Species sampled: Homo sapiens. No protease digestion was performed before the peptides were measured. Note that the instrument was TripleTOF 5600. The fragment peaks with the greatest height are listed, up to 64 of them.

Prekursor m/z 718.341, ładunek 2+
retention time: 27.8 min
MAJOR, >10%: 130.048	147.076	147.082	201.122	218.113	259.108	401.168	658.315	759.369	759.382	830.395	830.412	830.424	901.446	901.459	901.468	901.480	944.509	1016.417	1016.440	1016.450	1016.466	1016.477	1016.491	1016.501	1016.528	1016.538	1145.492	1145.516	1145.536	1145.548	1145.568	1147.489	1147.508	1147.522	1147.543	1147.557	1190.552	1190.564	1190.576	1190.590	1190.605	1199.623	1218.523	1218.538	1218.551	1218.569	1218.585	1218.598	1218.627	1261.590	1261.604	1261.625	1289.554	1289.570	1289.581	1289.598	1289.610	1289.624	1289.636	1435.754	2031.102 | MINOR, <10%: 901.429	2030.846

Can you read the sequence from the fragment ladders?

The precursor ion (m/z 718.341, charge 2+) has a neutral mass of 1434.667 Da.

In the b series, reading runs from the N-terminus and begins at a proton (1.007):
b? 658.315: +657.308 = residues left unassigned
b? 759.382: +101.067 = T
b? 830.412: +71.030 = A
b? 901.459: +71.047 = A
b? 1016.477: +115.018 = D
b? 1147.522: +131.045 = M
b? 1218.551: +71.029 = A
b? 1289.598: +71.047 = A
Difference between MH+ less water and the last b ion: 128.07 = Q

That gives [gap 657.308]TAADMAAQ; these steps do not settle the rest.

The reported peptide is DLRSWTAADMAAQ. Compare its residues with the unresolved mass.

The gap of 657.308 is DLRSW, calculated 657.323.
The whole peptide comes to 1434.656 Da, against 1434.667 measured.

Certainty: 99%
Peaks accounted for:
1016.48: b9
147.08: y1
1289.60: b12
218.11: y2
1218.55: b11
130.05: y1-NH3
1261.59: a12
1147.52: b10
901.46: b8
201.12: a2
1190.56: a11
658.32: b5
830.41: b7
759.38: b6